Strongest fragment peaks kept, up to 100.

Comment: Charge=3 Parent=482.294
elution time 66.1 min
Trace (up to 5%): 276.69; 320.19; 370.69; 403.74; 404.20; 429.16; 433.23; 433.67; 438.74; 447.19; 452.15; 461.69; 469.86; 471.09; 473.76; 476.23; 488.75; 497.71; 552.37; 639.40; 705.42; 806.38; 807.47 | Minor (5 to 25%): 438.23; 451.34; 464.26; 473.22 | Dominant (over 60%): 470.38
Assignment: [TMTpro]-ITWTSTK[TMTpro]
Probability correct: 90%
Molecular formula: C54[13C]14H111N11[15N]4O18; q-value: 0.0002; Protein: Hemoglobin-like protein HbO (KY5_5083, A0A291QEE9); Residues: 57-63; Taxon: Streptomyces formicae; Measured neutral mass: 1443.860 Da; Residues the ladder does not order: I1-T4
Labelled peaks:
y3++: 320.19
b4++: 403.74
y1-H2O+: 433.23
b5-H2O++: 438.23
b5++: 447.19
y1+: 451.34
y1+ isotope: 452.15
y2+: 552.37
y3+: 639.40

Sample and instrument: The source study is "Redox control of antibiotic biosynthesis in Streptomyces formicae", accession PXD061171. Species of origin: Streptomyces formicae. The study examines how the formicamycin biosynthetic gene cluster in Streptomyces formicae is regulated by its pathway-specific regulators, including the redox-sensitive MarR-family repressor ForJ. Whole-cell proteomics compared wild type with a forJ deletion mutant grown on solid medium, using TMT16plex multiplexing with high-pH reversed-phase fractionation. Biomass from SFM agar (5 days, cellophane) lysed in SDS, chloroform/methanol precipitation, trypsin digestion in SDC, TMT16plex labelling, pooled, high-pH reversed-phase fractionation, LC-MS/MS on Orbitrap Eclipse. Conditions of this sample: material: whole-cell biomass; medium: SFM agar; time: 5 days growth. The digestion used trypsin. Acquired on Orbitrap Eclipse with CID. Fragments were measured at unit resolution, so match them within 0.5 m/z.